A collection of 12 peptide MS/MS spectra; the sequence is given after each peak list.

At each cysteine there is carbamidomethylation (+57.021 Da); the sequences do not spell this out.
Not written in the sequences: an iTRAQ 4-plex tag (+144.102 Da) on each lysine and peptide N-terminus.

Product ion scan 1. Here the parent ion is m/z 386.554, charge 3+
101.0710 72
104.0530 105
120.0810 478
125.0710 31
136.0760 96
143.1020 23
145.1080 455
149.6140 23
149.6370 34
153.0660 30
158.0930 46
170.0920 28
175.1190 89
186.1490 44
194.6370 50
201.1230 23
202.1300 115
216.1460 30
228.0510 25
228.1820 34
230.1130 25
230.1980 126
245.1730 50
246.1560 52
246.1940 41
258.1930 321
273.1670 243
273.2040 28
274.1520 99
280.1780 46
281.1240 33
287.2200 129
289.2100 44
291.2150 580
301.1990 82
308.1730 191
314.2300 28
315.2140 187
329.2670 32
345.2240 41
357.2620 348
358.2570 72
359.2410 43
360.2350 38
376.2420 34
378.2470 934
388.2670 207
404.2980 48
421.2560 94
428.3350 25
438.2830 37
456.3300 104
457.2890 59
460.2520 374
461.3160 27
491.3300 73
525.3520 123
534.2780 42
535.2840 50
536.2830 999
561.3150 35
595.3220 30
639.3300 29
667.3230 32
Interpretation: YLDMISK [very strong, 98%]
Chemical formula: C47[13C]6H88N10[15N]2O14S
Bonds covered: 6 of 6
Organism: Mus musculus
Order not fixed by the main ion series: none
Explained peaks: {"y_1 +K": 291.2150, "y_2 +S": 378.2470, "y_3 +I": 491.3300, "b_1 +Y": 308.1730, "b_2 +L": 421.2560, "b_3 +D": 536.2830, "b_4 +M": 667.3230, "y_1-H2O": 273.2040, "y_2-H2O": 360.2350, "a_1": 280.1780, "a_4": 639.3300, "imm(M)": 104.0530, "imm(Y)": 136.0760, "whole tag": 145.1080}

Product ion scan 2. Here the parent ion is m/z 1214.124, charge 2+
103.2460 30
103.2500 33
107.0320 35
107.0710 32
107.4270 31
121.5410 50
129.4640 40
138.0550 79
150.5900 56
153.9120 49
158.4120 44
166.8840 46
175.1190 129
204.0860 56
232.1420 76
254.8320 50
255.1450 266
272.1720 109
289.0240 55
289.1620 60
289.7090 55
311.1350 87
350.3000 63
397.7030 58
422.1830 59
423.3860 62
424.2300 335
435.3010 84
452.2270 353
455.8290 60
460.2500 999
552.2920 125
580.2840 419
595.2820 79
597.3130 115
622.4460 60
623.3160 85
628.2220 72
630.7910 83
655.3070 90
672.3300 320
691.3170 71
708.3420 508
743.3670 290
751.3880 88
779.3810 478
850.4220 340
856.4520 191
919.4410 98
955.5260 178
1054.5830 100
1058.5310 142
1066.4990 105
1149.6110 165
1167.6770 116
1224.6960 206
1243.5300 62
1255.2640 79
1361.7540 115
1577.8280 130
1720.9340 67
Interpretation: SGYQQAASEHGLVVIAPDTSPR [very strong, 99%]
Chemical formula: C102[13C]3H167N30[15N]O35
Bonds covered: 18 of 21
Organism: Mus musculus
Order not fixed by the main ion series: S8-E9, P17-D18, T19-S20
Explained peaks: {"y_1 +R": 175.1190, "y_2 +P": 272.1720, "y_4 +TS": 460.2500, "y_6 +PD": 672.3300, "y_7 +A": 743.3670, "y_8 +I": 856.4520, "y_9 +V": 955.5260, "y_10 +V": 1054.5830, "y_11 +L": 1167.6770, "y_12 +G": 1224.6960, "y_13 +H": 1361.7540, "y_15 +SE": 1577.8280, "b_1 +S": 232.1420, "b_2 +G": 289.1620, "b_3 +Y": 452.2270, "b_4 +Q": 580.2840, "b_5 +Q": 708.3420, "b_6 +A": 779.3810, "b_7 +A": 850.4220, "b_9 +SE": 1066.4990, "b_11++ +HG": 630.7910, "y_2-NH3": 255.1450, "y_6-NH3": 655.3070, "b_5-NH3": 691.3170, "b_8-H2O": 919.4410, "a_3": 424.2300, "a_4": 552.2920, "a_6": 751.3880}

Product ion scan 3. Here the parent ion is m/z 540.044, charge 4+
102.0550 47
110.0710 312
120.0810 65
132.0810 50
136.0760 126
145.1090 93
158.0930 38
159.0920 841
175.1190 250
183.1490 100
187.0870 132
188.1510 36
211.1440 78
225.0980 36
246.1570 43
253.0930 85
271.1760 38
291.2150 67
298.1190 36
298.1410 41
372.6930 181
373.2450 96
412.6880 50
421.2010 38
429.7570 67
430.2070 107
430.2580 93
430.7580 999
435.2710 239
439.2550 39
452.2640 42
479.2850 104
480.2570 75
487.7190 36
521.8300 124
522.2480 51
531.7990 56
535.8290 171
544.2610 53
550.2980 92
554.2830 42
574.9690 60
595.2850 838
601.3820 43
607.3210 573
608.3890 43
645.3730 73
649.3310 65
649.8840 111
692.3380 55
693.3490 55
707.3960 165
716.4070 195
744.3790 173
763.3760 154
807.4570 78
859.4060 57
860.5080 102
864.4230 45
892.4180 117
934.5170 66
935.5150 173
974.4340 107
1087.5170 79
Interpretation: AGSLKDPLLDDHGDFIR [very strong, 99%]
Chemical formula: C90[13C]6H153N25[15N]2O29
Bonds covered: 11 of 16
Organism: Mus musculus
Order not fixed by the main ion series: A1-K5, F15-I16
Explained peaks: {"y_1 +R": 175.1190, "y_3 +FI": 435.2710, "y_4 +D": 550.2980, "y_5 +G": 607.3210, "y_6 +H": 744.3790, "y_6++": 372.6930, "y_7 +D": 859.4060, "y_7++": 430.2070, "y_8 +D": 974.4340, "y_8++": 487.7190, "y_9 +L": 1087.5170, "y_9++": 544.2610, "y_11++ +PL": 649.3310, "b_5++": 373.2450, "b_6 +D": 860.5080, "b_6++": 430.7580, "b_7++ +P": 479.2850, "b_8++ +L": 535.8290, "b_10++ +LD": 649.8840, "b_11++ +D": 707.3960, "b_14+++ +HGD": 574.9690, "y_1-NH3": 158.0930, "y_2-NH3": 271.1760, "y_7-H2O++": 421.2010, "a_1": 188.1510, "internal PL-CO": 183.1490, "internal PL": 211.1440, "internal DH-CO": 225.0980, "internal DH": 253.0930, "internal DPLL": 439.2550, "internal PLLDD": 554.2830, "imm(H)": 110.0710, "imm(F)": 120.0810, "whole tag": 145.1090}

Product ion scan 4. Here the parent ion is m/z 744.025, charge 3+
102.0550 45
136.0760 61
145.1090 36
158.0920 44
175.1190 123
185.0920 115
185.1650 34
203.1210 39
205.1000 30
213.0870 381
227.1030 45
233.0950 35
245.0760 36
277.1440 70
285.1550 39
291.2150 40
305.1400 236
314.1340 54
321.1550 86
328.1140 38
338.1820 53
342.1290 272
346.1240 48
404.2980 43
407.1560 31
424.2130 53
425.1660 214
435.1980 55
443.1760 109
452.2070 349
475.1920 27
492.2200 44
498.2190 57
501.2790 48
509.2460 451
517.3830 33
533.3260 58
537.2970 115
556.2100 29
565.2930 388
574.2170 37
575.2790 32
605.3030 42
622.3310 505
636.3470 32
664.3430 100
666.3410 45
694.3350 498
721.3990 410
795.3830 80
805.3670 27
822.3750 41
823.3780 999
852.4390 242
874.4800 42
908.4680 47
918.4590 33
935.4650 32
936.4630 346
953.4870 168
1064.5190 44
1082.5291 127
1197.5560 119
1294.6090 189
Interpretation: CFIEEIPDETMVIGNYR [very strong, 99%]
Chemical formula: C95[13C]3H152N23[15N]O31S2
Bonds covered: 15 of 16
Order not fixed by the main ion series: G14-N15
Explained peaks: {"y_1 +R": 175.1190, "y_2 +Y": 338.1820, "y_4 +GN": 509.2460, "y_5 +I": 622.3310, "y_6 +V": 721.3990, "y_7 +M": 852.4390, "y_8 +T": 953.4870, "y_9 +E": 1082.5291, "y_10 +D": 1197.5560, "y_11 +P": 1294.6090, "b_1 +C": 305.1400, "b_2 +F": 452.2070, "b_3 +I": 565.2930, "b_4 +E": 694.3350, "b_5 +E": 823.3780, "b_6 +I": 936.4630, "y_1-NH3": 158.0920, "y_2-NH3": 321.1550, "y_3-NH3": 435.1980, "y_4-NH3": 492.2200, "y_5-NH3": 605.3030, "y_9-H2O": 1064.5190, "b_5-H2O": 805.3670, "b_6-H2O": 918.4590, "a_1": 277.1440, "a_2": 424.2130, "a_3": 537.2970, "a_4": 666.3410, "a_5": 795.3830, "a_6": 908.4680, "internal PD-CO": 185.0920, "internal TM-CO": 205.1000, "internal PD": 213.0870, "internal TM": 233.0950, "internal DE": 245.0760, "internal IGN": 285.1550, "internal DET-H2O": 328.1140, "internal PDE": 342.1290, "internal DET": 346.1240, "internal PDET": 443.1760, "internal PDETM": 574.2170, "imm(E)": 102.0550, "imm(Y)": 136.0760, "whole tag": 145.1090}

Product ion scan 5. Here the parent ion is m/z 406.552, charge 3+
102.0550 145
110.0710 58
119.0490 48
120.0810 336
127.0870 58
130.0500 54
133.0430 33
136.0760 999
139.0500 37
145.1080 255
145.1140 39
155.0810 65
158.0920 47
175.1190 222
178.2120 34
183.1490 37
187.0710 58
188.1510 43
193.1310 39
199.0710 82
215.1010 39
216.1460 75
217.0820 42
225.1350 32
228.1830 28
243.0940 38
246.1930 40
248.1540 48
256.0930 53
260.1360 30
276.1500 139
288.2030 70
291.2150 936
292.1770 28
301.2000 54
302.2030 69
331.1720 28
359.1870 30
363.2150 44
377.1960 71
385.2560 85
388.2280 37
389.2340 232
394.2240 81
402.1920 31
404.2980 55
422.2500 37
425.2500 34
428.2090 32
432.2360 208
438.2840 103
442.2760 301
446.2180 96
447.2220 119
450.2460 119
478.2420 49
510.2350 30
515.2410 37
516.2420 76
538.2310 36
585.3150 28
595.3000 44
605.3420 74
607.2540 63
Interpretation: AFSYYGPLR [very strong, 99%]
Chemical formula: C56[13C]3H84N13[15N]O14
Bonds covered: 8 of 8
Organism: Mus musculus
Order not fixed by the main ion series: none
Explained peaks: {"y_1 +R": 175.1190, "y_2 +L": 288.2030, "y_3 +P": 385.2560, "y_3++": 193.1310, "y_4 +G": 442.2760, "y_5 +Y": 605.3420, "b_1 +A": 216.1460, "b_2 +F": 363.2150, "b_3 +S": 450.2460, "y_1-NH3": 158.0920, "y_4-NH3": 425.2500, "b_3-H2O": 432.2360, "b_4-H2O": 595.3000, "a_1": 188.1510, "a_3": 422.2500, "internal GP-CO": 127.0870, "internal GP": 155.0810, "imm(F)": 120.0810, "imm(Y)": 136.0760, "whole tag": 145.1080}

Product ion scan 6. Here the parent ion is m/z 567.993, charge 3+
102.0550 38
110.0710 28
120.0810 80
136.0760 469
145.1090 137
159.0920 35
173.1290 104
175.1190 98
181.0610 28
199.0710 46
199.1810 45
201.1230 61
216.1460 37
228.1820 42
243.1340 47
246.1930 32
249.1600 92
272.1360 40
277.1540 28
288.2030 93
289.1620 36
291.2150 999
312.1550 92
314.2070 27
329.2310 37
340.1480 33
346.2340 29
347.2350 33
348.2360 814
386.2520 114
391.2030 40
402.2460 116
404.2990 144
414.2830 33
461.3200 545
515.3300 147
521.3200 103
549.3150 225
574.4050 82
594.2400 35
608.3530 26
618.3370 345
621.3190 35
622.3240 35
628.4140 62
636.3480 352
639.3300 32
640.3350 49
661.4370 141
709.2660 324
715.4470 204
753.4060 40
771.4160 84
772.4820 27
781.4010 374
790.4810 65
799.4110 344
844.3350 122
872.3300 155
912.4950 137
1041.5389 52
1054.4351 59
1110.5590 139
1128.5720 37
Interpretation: ALGYSYLESLLGK [very strong, 99%]
Chemical formula: C74[13C]6H128N16[15N]2O22
Bonds covered: 12 of 12
Organism: Mus musculus
Order not fixed by the main ion series: none
Explained peaks: {"y_1 +K": 291.2150, "y_2 +G": 348.2360, "y_3 +L": 461.3200, "y_4 +L": 574.4050, "y_5 +S": 661.4370, "y_6 +E": 790.4810, "b_1 +A": 216.1460, "b_2 +L": 329.2310, "b_3 +G": 386.2520, "b_4 +Y": 549.3150, "b_5 +S": 636.3480, "b_6 +Y": 799.4110, "b_7 +L": 912.4950, "b_8 +E": 1041.5389, "b_9 +S": 1128.5720, "b_5-H2O": 618.3370, "b_6-H2O": 781.4010, "b_9-H2O": 1110.5590, "a_4": 521.3200, "a_5": 608.3530, "a_6": 771.4160, "internal SL-CO": 173.1290, "internal SL": 201.1230, "internal LE": 243.1340, "internal YL-CO": 249.1600, "internal YL": 277.1540, "internal SLL": 314.2070, "imm(E)": 102.0550, "imm(Y)": 136.0760, "whole tag": 145.1090}

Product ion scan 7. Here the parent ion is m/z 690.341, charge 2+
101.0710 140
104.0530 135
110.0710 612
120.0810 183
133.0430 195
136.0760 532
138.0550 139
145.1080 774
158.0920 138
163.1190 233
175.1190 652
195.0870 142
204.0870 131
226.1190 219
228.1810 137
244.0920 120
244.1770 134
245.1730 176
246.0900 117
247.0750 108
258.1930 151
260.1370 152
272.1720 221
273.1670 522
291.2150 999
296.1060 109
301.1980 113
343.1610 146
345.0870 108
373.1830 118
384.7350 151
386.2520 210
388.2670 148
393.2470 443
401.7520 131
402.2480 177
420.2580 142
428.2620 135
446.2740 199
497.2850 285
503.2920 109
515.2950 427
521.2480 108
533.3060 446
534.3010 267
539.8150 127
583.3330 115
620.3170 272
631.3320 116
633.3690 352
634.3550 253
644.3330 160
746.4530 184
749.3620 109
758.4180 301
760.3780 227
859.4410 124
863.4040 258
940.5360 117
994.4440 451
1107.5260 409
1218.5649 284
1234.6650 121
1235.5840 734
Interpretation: QLMNEVMNTR [strong, 90%]
Chemical formula: C53[13C]3H98N17[15N]O18S2
Bonds covered: 7 of 9
Organism: Mus musculus
Order not fixed by the main ion series: M7-T9
Explained peaks: {"y_1 +R": 175.1190, "y_4 +MNT": 521.2480, "y_5 +V": 620.3170, "y_6 +E": 749.3620, "y_7 +N": 863.4040, "y_8 +M": 994.4440, "y_9 +L": 1107.5260, "b_1 +Q": 273.1670, "b_2 +L": 386.2520, "b_4 +MN": 631.3320, "b_5 +E": 760.3780, "b_6 +V": 859.4410, "y_1-NH3": 158.0920, "y_3-NH3": 373.1830, "a_1": 245.1730, "internal NEV": 343.1610, "imm(Q)": 101.0710, "imm(M)": 104.0530, "whole tag": 145.1080}

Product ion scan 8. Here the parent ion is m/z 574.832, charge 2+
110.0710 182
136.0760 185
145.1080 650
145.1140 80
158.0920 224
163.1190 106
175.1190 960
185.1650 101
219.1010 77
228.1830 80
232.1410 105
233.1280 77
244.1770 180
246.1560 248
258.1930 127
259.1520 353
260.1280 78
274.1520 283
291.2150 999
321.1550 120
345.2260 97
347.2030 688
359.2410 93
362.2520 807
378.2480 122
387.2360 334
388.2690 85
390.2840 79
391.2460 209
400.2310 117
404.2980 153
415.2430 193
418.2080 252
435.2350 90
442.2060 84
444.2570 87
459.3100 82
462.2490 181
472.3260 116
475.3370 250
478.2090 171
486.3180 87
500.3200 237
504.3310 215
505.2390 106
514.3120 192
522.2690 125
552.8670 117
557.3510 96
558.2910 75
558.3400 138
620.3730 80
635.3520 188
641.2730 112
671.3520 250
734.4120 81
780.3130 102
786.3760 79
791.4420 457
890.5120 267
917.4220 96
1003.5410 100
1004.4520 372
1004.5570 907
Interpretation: NVGVISPYR [very strong, 99%]
Chemical formula: C49[13C]3H85N14[15N]O14
Bonds covered: 7 of 8
Organism: Mus musculus
Order not fixed by the main ion series: P7-Y8
Explained peaks: {"y_1 +R": 175.1190, "y_3 +PY": 435.2350, "y_4 +S": 522.2690, "y_5 +I": 635.3520, "y_7 +GV": 791.4420, "y_8 +V": 890.5120, "b_1 +N": 259.1520, "b_3 +VG": 415.2430, "b_4 +V": 514.3120, "y_1-NH3": 158.0920, "y_2-NH3": 321.1550, "y_3-NH3": 418.2080, "y_4-NH3": 505.2390, "a_4": 486.3180, "imm(Y)": 136.0760, "whole tag": 145.1080}

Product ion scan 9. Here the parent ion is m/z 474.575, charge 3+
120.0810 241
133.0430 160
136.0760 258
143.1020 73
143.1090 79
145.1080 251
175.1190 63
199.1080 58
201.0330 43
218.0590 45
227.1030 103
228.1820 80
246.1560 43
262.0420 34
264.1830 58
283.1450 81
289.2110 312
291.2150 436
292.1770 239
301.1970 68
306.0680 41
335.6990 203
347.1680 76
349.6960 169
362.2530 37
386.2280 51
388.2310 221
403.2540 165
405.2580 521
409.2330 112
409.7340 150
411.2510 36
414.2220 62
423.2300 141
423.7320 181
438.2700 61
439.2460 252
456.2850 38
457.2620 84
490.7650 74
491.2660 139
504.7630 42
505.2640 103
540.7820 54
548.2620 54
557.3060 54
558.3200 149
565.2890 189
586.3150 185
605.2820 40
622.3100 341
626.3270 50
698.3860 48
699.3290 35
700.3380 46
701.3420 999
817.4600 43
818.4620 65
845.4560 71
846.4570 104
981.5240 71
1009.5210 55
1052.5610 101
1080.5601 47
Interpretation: FFFDVGCNK [very strong, 99%]
Chemical formula: C61[13C]6H96N14[15N]2O16S
Bonds covered: 8 of 8
Organism: Mus musculus
Order not fixed by the main ion series: none
Explained peaks: {"y_1 +K": 291.2150, "y_2 +N": 405.2580, "y_3 +C": 565.2890, "y_3++": 283.1450, "y_4 +G": 622.3100, "b_1 +F": 292.1770, "b_2 +F": 439.2460, "b_3 +F": 586.3150, "b_4 +D": 701.3420, "y_2-NH3": 388.2310, "y_3-NH3": 548.2620, "y_4-NH3": 605.2820, "a_1": 264.1830, "a_2": 411.2510, "a_3": 558.3200, "internal GC": 218.0590, "imm(F)": 120.0810, "imm(C(cam))": 133.0430, "whole tag": 145.1080}

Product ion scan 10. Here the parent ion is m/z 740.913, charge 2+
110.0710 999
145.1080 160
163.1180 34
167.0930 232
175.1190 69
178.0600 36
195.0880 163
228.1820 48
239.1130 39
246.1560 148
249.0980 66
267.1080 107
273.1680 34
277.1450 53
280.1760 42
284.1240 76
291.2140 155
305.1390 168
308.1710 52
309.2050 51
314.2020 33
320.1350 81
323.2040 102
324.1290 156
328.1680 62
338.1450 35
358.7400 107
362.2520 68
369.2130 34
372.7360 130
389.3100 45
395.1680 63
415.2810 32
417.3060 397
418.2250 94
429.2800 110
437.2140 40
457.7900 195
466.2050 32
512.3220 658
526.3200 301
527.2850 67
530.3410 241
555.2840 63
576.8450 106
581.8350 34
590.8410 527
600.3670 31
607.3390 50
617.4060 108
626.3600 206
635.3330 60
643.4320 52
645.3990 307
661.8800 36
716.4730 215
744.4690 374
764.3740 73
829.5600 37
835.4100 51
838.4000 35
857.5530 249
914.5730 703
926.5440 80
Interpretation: CIHPADIPAAK [very strong, 99%]
Chemical formula: C60[13C]6H109N17[15N]2O17S
Bonds covered: 7 of 10
Organism: Mus musculus
Order not fixed by the main ion series: P4-D6, P8-A9
Explained peaks: {"y_1 +K": 291.2140, "y_2 +A": 362.2520, "y_4 +PA": 530.3410, "y_5 +I": 643.4320, "y_8 +PAD": 926.5440, "b_1 +C": 305.1390, "b_2 +I": 418.2250, "b_3 +H": 555.2840, "b_6 +PAD": 838.4000, "y_3-H2O": 415.2810, "a_1": 277.1450, "a_3": 527.2850, "internal PAD": 284.1240, "imm(H)": 110.0710, "whole tag": 145.1080}

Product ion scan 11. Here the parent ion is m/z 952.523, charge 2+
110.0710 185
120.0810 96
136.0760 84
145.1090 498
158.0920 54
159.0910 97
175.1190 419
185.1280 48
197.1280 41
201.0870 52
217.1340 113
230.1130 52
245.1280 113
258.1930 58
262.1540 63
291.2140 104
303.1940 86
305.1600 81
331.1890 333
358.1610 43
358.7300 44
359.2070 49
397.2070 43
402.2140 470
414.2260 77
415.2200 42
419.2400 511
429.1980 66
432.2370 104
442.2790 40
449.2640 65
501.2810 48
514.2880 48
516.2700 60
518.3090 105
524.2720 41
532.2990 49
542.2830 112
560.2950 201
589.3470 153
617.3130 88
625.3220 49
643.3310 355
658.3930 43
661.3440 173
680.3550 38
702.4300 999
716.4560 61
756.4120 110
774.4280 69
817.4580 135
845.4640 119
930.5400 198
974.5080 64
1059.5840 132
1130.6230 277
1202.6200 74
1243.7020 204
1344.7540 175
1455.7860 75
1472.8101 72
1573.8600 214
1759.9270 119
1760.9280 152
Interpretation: WTQTLAELDLAVPFR [very strong, 99%]
Chemical formula: C86[13C]3H138N21[15N]O24
Bonds covered: 13 of 14
Organism: Mus musculus
Order not fixed by the main ion series: P13-F14
Explained peaks: {"y_1 +R": 175.1190, "y_3 +PF": 419.2400, "y_4 +V": 518.3090, "y_5 +A": 589.3470, "y_6 +L": 702.4300, "y_7 +D": 817.4580, "y_8 +L": 930.5400, "y_9 +E": 1059.5840, "y_10 +A": 1130.6230, "y_11 +L": 1243.7020, "y_12 +T": 1344.7540, "y_13 +Q": 1472.8101, "y_14 +T": 1573.8600, "b_1 +W": 331.1890, "b_2 +T": 432.2370, "b_3 +Q": 560.2950, "b_4 +T": 661.3440, "b_5 +L": 774.4280, "b_6 +A": 845.4640, "b_7 +E": 974.5080, "b_9 +LD": 1202.6200, "y_1-NH3": 158.0920, "y_2-NH3": 305.1600, "y_3-NH3": 402.2140, "y_4-NH3": 501.2810, "y_13-NH3": 1455.7860, "b_2-H2O": 414.2260, "b_3-H2O": 542.2830, "b_4-H2O": 643.3310, "b_5-H2O": 756.4120, "a_1": 303.1940, "a_3": 532.2990, "internal LA": 185.1280, "internal VP": 197.1280, "internal AE": 201.0870, "internal PF-CO": 217.1340, "internal TQ": 230.1130, "internal PF": 245.1280, "internal ELD": 358.1610, "internal TLAE": 415.2200, "internal AELD": 429.1980, "imm(F)": 120.0810, "imm(W)": 159.0910, "whole tag": 145.1090}

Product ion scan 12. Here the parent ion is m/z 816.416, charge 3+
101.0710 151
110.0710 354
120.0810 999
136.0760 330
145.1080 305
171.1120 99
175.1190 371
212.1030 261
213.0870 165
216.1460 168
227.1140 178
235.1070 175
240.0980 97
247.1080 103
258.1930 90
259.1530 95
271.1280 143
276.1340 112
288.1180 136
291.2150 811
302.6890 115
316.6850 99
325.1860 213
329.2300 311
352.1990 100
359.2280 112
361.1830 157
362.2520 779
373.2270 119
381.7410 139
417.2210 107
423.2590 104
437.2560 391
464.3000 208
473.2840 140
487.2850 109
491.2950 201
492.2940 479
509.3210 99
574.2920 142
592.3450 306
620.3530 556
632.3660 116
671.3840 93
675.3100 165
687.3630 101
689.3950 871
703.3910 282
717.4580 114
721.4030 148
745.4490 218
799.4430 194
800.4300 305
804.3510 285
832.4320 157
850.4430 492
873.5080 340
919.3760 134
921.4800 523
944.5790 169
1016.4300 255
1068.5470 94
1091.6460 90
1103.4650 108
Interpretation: ALYQTEAFTADFQQPTEAK [very strong, 99%]
Chemical formula: C105[13C]6H167N25[15N]2O35
Bonds covered: 13 of 18
Organism: Mus musculus
Order not fixed by the main ion series: T9-Q14
Explained peaks: {"y_1 +K": 291.2150, "y_2 +A": 362.2520, "y_3 +E": 491.2950, "y_4 +T": 592.3450, "y_5 +P": 689.3950, "b_1 +A": 216.1460, "b_2 +L": 329.2300, "b_3 +Y": 492.2940, "b_4 +Q": 620.3530, "b_5 +T": 721.4030, "b_6 +E": 850.4430, "b_7 +A": 921.4800, "b_8 +F": 1068.5470, "y_3-H2O": 473.2840, "y_5-H2O": 671.3840, "y_6-H2O": 799.4430, "y_6-NH3": 800.4300, "b_5-H2O": 703.3910, "b_6-H2O": 832.4320, "a_3": 464.3000, "internal FQ": 276.1340, "internal TAD": 288.1180, "imm(Q)": 101.0710, "imm(F)": 120.0810, "imm(Y)": 136.0760, "whole tag": 145.1080}

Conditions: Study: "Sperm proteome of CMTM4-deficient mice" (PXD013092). Sample from Mus musculus. Sample details: material: sperm; itraq mix: Cmtm4 knockout and wild type. Digestion was done with trypsin. What were the spectra measured on? Q Exactive.